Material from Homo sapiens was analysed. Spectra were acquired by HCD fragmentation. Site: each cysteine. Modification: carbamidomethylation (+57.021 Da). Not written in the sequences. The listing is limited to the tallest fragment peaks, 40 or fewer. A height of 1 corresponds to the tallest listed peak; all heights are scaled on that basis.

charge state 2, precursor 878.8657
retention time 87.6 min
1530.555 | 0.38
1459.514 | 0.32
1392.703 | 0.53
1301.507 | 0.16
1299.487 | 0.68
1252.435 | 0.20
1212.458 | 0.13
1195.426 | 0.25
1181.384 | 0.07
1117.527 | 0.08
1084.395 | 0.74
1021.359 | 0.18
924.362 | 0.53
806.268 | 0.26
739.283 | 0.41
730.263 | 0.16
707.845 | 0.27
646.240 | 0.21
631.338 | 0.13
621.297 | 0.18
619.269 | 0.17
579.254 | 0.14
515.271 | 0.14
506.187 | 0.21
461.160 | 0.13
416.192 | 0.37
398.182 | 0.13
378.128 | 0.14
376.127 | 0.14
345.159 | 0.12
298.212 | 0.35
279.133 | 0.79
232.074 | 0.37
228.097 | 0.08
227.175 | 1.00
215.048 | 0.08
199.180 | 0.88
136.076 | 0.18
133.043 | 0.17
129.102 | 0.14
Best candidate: LLACSQCGQCYHPY
Match confidence: confident
Not ruled out: nothing close
PTMs: only the fixed ones
Intensity explained: 72%
Backbone bonds with an ion: 10 of 13
Protein's organism: Homo sapiens
Observed mass: 1755.717 Da
Order not shown by the fragments: G8-Q9, P13-Y14
Explained peaks:
mz,ion
133.04,Imm-C(cam)
136.08,Imm-Y
199.18,a2
227.18,b2
232.07,int. AC
279.13,y2
298.21,b3
345.16,int. LAC
376.13,int. CSQ
398.18,y3-H2O
416.19,y3
461.16,int. CYH
579.25,y4
730.26,y11++
739.28,y5
924.36,y7
1084.40,y8
1195.43,y9-NH3
1212.46,y9
1299.49,y10
1459.51,y11
1530.56,y12